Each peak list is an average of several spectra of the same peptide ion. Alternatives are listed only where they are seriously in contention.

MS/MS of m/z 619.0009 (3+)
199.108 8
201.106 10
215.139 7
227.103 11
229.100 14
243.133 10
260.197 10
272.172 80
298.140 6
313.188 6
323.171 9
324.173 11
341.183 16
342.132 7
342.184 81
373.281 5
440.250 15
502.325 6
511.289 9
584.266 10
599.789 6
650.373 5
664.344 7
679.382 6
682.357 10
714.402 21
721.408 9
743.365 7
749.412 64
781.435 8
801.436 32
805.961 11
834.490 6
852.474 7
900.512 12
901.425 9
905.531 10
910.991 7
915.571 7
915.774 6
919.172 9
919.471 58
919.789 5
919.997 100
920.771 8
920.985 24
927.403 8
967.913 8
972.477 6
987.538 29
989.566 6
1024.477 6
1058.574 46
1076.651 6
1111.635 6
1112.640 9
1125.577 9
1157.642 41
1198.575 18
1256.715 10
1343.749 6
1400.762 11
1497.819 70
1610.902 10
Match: M(ox)PLPGSVVASVSPDELLK [probable, 85%] or MPLP(ox)GSVVASVSPDELLK [unlikely, 10%]
The fragments leave the site open.
Calculated monoisotopic mass: 1853.9809 Da | Explained intensity: 39%
Matched peaks, assuming the first: 260.197 -> y2; 373.281 -> y3; 502.325 -> y4; 714.402 -> y6; 801.436 -> y7; 900.512 -> y8; 987.538 -> y9; 1058.574 -> y10; 1157.642 -> y11; 1256.715 -> y12; 1343.749 -> y13; 1400.762 -> y14; 1497.819 -> y15; 749.412 -> y15^2+; 1610.902 -> y16; 805.961 -> y16^2+; 341.183 -> internal PGSV; 342.132 -> internal PDE; 440.250 -> internal PGSVV; 511.289 -> internal PGSVVA

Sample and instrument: Sampled organism(s): Escherichia coli. Fragmentation = HCD.